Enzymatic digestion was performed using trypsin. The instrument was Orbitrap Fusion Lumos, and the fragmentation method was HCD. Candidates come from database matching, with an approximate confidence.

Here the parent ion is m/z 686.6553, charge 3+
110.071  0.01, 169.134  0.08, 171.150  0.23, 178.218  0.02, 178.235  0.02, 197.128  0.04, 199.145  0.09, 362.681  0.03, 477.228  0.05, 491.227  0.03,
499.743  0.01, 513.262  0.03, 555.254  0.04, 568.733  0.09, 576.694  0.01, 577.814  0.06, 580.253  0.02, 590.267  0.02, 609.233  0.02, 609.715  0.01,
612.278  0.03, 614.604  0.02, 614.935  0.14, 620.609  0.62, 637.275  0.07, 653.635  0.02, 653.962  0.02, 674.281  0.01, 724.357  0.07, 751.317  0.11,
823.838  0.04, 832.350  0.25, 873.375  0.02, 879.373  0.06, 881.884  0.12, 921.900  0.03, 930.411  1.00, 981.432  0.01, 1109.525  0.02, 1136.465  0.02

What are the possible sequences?
VVPVC[Carbamidomethyl]RPNPC[Carbamidomethyl]QNGGTC[Carbamidomethyl]SR (99%)

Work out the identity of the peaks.
169.134  VP-CO internal
171.150  a2
197.128  VP internal
199.145  b2
513.262  PVC[Carbamidomethyl]R internal
568.733  y10++
580.253  y5
620.609  y16+++
637.275  y6
653.635  y17+++
674.281  y12++
724.357  PVC[Carbamidomethyl]RPN internal
751.317  y7
823.838  y14-NH3++
832.350  y14++
873.375  y15-NH3++
879.373  y8
881.884  y15++
921.900  y16-NH3++
930.411  y16++
1136.465  y10